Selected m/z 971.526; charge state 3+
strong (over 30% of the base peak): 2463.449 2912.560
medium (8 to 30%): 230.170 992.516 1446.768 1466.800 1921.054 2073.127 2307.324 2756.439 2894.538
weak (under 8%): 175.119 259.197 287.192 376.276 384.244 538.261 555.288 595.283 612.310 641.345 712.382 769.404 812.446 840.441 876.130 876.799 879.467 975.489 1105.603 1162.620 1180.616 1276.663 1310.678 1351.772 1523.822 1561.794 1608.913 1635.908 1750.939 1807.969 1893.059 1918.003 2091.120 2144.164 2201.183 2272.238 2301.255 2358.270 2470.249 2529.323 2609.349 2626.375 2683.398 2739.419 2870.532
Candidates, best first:
* (tmt)-GPP(ox)GSAGAPGK(tmt)DGLNGLP(ox)GPIGP(ox)P(ox)GPR: 35%
* (tmt)-GPP(ox)GSAGAPGK(tmt)DGLNGLP(ox)GPIGPP(ox)GP(ox)R: 35%
* anything else: 30%
The peaks do not settle the modification site.
Observed mass: 2911.556 Da
Matched peaks for the leading candidate: 175.119 = y1, 230.170 = whole tag, 259.197 = a1, 287.192 = b1, 384.244 = b2, 538.261 = y5-NH3, 555.288 = y5, 595.283 = y6-NH3, 612.310 = y6, 641.345 = b5, 712.382 = b6, 769.404 = b7, 812.446 = a8, 840.441 = b8, 876.130 = y26+++, 879.467 = y9, 975.489 = y10-NH3, 992.516 = y10, 1105.603 = y11, 1162.620 = y12, 1276.663 = y13, 1351.772 = b11, 1446.768 = y15, 1466.800 = b12, 1523.822 = b13, 1561.794 = y16, 1750.939 = b15, 1807.969 = b16, 1893.059 = a17, 1921.054 = b17, 2073.127 = y19, 2091.120 = b19, 2144.164 = y20, 2201.183 = y21, 2272.238 = y22, 2301.255 = b21, 2358.270 = b22, 2529.323 = y25, 2609.349 = y26-NH3, 2626.375 = y26, 2912.560 = precursor

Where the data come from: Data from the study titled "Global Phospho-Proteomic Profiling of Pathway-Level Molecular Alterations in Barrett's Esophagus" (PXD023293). Sampled organism(s): Homo sapiens. Enzyme used for proteolysis: trypsin. These spectra were measured on Q Exactive HF-X. The peak lists were processed by MaxQuant, which moves fragments of known charge to their 1+ m/z.